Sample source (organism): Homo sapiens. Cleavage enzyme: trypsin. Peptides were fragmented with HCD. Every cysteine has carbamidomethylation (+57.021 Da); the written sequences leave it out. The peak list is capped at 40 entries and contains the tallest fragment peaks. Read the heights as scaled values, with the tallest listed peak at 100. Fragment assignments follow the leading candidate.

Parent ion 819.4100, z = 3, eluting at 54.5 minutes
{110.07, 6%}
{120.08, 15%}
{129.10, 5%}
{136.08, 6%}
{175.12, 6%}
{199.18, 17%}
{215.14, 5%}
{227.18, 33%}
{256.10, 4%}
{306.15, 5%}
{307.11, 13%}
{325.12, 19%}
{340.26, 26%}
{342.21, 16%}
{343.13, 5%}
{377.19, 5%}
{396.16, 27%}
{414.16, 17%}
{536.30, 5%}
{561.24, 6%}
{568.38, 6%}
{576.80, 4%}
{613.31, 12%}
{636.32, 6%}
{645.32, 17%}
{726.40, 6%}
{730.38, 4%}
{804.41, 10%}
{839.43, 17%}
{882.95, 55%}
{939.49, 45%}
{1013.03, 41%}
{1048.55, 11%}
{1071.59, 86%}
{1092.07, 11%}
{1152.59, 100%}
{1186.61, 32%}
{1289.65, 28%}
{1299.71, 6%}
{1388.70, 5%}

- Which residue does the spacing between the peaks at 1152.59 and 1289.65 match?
  A gap of 137.06 fits histidine (H), residue mass 137.06.

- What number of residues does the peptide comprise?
  Number of residues: 23.

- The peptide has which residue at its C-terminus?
  Arginine [R].

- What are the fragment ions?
  imm. H at 110.07, imm. F at 120.08, imm. Y at 136.08, y1 at 175.12, internal-TL at 215.14, b3-18 at 256.10, internal-SAF at 306.15, b4-18 at 343.13, internal-SAFA at 377.19, b5-18 at 414.16, b6-18 at 561.24, y10^2 at 576.80, y11-18^2 at 636.32, y11^2 at 645.32, y13^2 at 730.38, y15^2 at 839.43, y16^2 at 882.95, y17^2 at 939.49, y18^2 at 1013.03, y19^2 at 1048.55, y20^2 at 1092.07, y10 at 1152.59, y11 at 1289.65, y12 at 1388.70

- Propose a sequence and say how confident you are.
  EGSSAFLSAFAVHPVSEGTLMYR - 0.99

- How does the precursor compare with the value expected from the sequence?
  From the calculated m/z, 819.4020, an error of +9.8 ppm follows.